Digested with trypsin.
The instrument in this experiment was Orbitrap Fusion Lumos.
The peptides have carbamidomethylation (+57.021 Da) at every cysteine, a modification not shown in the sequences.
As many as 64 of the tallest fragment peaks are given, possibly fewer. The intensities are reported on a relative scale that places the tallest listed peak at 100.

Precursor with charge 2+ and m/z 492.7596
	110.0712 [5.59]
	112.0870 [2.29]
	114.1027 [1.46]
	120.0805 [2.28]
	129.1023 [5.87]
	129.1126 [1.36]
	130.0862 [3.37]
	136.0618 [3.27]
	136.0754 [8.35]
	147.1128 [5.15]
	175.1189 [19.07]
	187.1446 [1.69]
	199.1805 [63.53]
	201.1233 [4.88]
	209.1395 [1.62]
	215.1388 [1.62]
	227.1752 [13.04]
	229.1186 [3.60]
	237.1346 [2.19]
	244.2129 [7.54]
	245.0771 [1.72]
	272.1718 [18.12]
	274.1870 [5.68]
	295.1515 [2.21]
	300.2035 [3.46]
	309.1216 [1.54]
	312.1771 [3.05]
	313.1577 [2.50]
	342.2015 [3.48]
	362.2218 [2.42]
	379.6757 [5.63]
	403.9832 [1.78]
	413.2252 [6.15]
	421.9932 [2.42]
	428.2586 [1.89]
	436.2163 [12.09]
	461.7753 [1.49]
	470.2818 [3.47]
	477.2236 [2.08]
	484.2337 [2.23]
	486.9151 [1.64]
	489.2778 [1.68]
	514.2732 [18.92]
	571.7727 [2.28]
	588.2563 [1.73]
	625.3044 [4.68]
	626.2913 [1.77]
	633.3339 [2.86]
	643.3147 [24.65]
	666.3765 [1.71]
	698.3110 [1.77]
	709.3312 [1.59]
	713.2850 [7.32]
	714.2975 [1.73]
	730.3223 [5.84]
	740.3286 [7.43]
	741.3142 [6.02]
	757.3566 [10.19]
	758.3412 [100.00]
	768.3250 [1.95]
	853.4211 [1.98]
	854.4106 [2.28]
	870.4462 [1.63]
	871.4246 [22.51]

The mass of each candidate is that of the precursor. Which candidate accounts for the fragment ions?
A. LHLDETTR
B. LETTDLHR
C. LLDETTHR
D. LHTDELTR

C
The b and y ions that match come to 3 for A, 4 for B, 11 for C and 3 for D.

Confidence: 99%
Interpreted peaks: 110.0712 = immonium H, 112.0870 = immonium R-NH3, 129.1126 = immonium R, 175.1189 = y1, 199.1805 = a2, 201.1233 = int LD-CO, 227.1752 = b2, 229.1186 = int LD, 245.0771 = int DE, 295.1515 = y2-NH3, 312.1771 = y2, 313.1577 = y5-H2O^2+, 342.2015 = b3, 379.6757 = y6^2+, 413.2252 = y3, 436.2163 = y7^2+, 514.2732 = y4, 625.3044 = y5-H2O, 626.2913 = y5-NH3, 643.3147 = y5, 740.3286 = y6-H2O, 741.3142 = y6-NH3, 758.3412 = y6, 853.4211 = y7-H2O, 871.4246 = y7